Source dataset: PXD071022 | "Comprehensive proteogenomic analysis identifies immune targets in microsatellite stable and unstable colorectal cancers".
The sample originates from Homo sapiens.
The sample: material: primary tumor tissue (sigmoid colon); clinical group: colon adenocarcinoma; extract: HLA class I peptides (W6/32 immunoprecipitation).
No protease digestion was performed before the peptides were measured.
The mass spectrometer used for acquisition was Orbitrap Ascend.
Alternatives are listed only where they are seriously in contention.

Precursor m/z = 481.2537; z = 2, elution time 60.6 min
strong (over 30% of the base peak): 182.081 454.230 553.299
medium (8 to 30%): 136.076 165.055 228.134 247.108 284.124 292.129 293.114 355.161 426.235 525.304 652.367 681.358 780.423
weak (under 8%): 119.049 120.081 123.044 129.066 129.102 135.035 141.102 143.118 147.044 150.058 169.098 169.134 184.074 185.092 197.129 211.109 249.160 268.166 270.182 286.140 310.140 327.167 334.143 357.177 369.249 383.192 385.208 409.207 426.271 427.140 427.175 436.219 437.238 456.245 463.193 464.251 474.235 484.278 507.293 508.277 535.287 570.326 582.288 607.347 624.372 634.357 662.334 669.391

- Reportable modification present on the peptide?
  None.

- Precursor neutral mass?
  960.493 Da = 2 × (m/z − 1.00728).

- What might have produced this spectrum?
  VPADAVVQY
Confidence: 99%

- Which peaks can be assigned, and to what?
  Imm-Y (136.076); int(PA-CO) (141.102); int(PA) (169.098); a2 (169.134); y1 (182.081); b2 (197.129); int(VQ) (228.134); b3 (268.166); int(AVV) (270.182); int(PAD) (284.124); int(DAV) (286.140); y2-H2O (292.129); y2-NH3 (293.114); y2 (310.140); int(PADA) (355.161); int(ADAV) (357.177); b4 (383.192); int(DAVV) (385.208); y3 (409.207); a5 (426.235); b5-H2O (436.219); b5 (454.230); y4 (508.277); a6 (525.304); b6-H2O (535.287); b6 (553.299); a7 (624.372); b7-H2O (634.357); b7 (652.367); b8 (780.423)

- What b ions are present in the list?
  b2, b3, b4, b5, b6, b7 and b8.

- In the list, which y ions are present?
  y1, y2, y3 and y4.

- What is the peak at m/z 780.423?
  The peak at m/z 780.423 is assigned to b8, which represents the first 8 residues (VPADAVVQ), charge 1+.

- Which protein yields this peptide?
  Peptidyl-prolyl cis-trans isomerase FKBP11 (FKBP11, Q9NYL4), residues 128 to 136.